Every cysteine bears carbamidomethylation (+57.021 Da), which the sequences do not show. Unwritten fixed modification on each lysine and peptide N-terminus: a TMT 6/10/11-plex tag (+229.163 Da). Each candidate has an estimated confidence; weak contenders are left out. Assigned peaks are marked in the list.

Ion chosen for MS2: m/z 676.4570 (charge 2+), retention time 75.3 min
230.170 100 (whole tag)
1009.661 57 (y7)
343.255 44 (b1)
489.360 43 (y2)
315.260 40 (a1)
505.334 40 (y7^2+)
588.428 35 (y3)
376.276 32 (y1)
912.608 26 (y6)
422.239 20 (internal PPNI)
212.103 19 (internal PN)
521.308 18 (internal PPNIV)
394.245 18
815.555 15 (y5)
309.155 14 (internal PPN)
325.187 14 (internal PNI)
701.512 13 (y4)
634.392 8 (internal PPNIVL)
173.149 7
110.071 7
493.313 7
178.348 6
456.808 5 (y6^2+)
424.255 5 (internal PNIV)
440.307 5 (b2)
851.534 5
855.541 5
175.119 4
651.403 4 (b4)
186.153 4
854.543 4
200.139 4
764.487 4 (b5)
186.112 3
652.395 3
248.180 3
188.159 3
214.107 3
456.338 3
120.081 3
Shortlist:
- LPPNIVLK	near certain, 99%
Mods: only the fixed ones; Chemical formula: C59[13C]8H116N12[15N]2O14; Bond coverage: 7 of 7; Measured neutral mass: 1350.899 Da; Order not fixed by the main ion series: none

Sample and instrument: Species listed for the study: Homo sapiens and Mus musculus. Conditions of this sample: material: patient-derived xenograft tumor; clinical group: ER-positive breast cancer; fraction: 04. Proteins were subjected to digestion with trypsin. Instrument and fragmentation method: LTQ Orbitrap, HCD.